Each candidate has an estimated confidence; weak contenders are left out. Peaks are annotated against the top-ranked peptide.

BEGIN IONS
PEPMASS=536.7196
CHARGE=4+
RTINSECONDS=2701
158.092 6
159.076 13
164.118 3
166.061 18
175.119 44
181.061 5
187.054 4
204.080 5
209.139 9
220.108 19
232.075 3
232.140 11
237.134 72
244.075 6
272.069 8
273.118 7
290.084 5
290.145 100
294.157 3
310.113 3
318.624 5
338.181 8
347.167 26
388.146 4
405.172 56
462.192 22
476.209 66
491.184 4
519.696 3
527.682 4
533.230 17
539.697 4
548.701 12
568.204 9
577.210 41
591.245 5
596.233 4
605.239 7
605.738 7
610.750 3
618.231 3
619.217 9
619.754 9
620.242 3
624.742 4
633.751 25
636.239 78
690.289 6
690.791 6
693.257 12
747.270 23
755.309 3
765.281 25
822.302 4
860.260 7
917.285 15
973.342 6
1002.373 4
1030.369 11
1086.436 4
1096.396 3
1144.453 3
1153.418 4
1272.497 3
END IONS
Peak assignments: 290.145 y2, 636.239 y5, 237.134 b2, 476.209 y4, 405.172 y3, 175.119 y1, 577.210 b9^2+, 633.751 b10^2+, 765.281 y6, 747.270 y6-H2O, 209.139 a2, 568.204 b9-H2O^2+, 619.217 y5-NH3, 338.181 b3, 273.118 y2-NH3, 158.092 y1-NH3, 690.791 b11^2+ 13C, 690.289 b11^2+, 318.624 y5^2+, 204.080 int C(cam)A-CO, 624.742 b10-H2O^2+, 1153.418 b9, 491.184 b7^2+, 388.146 y3-NH3, 232.075 int C(cam)A, 618.231 y5-H2O, 310.113 y5-NH3^2+, 519.696 b8^2+
Best candidate: VHTEC(cam)C(cam)H(cam)GDLLEC(cam)ADDR
Est. probability: 45%
Could also be: VHTE(cam)C(cam)C(cam)HGDLLEC(cam)ADDR (25%)
Same sequence; the site is what is uncertain.
Measured neutral mass: 2142.849 Da

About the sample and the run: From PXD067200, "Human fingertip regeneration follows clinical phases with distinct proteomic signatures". Sample organism: Homo sapiens. The sample: material: wound fluid; clinical group: fingertip amputation wound; treatment: silicone finger cap. Digestion protease: trypsin. The spectra were recorded on Q Exactive HF.